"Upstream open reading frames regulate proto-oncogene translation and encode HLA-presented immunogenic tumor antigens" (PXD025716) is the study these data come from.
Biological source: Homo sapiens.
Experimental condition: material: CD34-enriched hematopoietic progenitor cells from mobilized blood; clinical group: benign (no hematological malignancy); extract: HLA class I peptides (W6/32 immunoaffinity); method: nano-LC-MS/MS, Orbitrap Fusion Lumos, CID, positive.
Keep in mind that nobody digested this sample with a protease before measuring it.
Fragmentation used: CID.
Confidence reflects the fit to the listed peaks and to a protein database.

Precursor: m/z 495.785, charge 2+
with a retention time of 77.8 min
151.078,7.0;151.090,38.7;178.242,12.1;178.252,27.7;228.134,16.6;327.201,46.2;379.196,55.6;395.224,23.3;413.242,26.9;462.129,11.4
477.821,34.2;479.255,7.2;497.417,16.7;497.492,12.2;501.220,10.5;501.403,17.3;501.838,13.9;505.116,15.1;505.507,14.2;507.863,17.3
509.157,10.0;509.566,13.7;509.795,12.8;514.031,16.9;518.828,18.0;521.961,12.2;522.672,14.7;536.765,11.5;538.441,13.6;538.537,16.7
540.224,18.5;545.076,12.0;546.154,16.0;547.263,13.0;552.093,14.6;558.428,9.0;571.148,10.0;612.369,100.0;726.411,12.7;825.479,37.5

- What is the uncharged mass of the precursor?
  989.555 Da = 2 × (m/z − 1.00728).

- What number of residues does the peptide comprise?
  9 residues long.

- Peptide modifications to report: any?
  No.

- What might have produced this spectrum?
  VQTAVINVF
Reliability: secure

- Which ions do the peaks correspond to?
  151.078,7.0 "n/a";151.090,38.7 "n/a";178.242,12.1 "n/a";178.252,27.7 "n/a";228.134,16.6 "b2";327.201,46.2 "int. VIN";379.196,55.6 "y3";395.224,23.3 "n/a";413.242,26.9 "n/a";462.129,11.4 "n/a"
477.821,34.2 "n/a";479.255,7.2 "n/a";497.417,16.7 "n/a";497.492,12.2 "n/a";501.220,10.5 "n/a";501.403,17.3 "n/a";501.838,13.9 "n/a";505.116,15.1 "n/a";505.507,14.2 "n/a";507.863,17.3 "n/a"
509.157,10.0 "n/a";509.566,13.7 "n/a";509.795,12.8 "n/a";514.031,16.9 "n/a";518.828,18.0 "n/a";521.961,12.2 "n/a";522.672,14.7 "n/a";536.765,11.5 "n/a";538.441,13.6 "n/a";538.537,16.7 "n/a"
540.224,18.5 "n/a";545.076,12.0 "n/a";546.154,16.0 "n/a";547.263,13.0 "n/a";552.093,14.6 "n/a";558.428,9.0 "n/a";571.148,10.0 "n/a";612.369,100.0 "b6";726.411,12.7 "b7";825.479,37.5 "b8"

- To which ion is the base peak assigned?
  The peak at m/z 612.369 is assigned to b6, which represents the first 6 residues (VQTAVI), charge 1+.

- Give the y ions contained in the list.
  y3.